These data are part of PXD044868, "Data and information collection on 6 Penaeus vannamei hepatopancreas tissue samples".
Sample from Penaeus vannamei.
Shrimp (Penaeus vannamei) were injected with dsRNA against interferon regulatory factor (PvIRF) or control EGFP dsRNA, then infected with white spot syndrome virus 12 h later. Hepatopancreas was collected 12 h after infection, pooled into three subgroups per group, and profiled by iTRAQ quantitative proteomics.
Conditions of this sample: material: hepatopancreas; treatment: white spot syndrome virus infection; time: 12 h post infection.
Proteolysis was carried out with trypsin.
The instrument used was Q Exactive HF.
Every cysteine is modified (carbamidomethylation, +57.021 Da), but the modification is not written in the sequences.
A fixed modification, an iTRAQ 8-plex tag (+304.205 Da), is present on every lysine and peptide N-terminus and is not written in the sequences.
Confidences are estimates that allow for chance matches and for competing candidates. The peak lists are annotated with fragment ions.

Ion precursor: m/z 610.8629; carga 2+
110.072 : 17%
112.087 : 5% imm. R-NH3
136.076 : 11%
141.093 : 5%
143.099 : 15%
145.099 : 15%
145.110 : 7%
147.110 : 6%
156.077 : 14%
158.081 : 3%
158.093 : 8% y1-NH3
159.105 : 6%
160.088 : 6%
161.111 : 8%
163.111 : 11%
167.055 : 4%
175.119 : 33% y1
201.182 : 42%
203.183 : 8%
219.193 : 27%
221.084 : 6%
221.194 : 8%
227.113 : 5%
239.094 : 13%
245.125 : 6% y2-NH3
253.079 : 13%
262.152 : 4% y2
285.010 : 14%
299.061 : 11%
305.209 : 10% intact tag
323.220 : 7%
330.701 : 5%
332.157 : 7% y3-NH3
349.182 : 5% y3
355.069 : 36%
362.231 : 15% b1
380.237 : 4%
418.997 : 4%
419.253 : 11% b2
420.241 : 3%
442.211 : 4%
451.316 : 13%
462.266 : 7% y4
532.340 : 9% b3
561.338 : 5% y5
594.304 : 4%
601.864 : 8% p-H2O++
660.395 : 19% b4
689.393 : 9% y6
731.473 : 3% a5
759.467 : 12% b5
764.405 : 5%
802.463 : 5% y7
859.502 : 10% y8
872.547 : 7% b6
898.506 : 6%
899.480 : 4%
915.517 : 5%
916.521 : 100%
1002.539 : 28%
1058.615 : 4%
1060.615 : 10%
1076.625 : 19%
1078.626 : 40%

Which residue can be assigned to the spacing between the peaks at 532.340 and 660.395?
Subtraction gives 128.055, which matches the residue mass of glutamine (Q) (128.059).

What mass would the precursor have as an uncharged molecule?
1219.711 Da = 2 × (m/z − 1.00728).

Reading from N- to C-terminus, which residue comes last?
The residue is arginine (R).

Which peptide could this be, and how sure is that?
* GGIQVLSSR - 99%

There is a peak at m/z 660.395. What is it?
The peak at m/z 660.395 is assigned to b4, which represents the first 4 residues (GGIQ), charge 1+.

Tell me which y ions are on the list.
y1, y2, y3, y4, y5, y6, y7 and y8.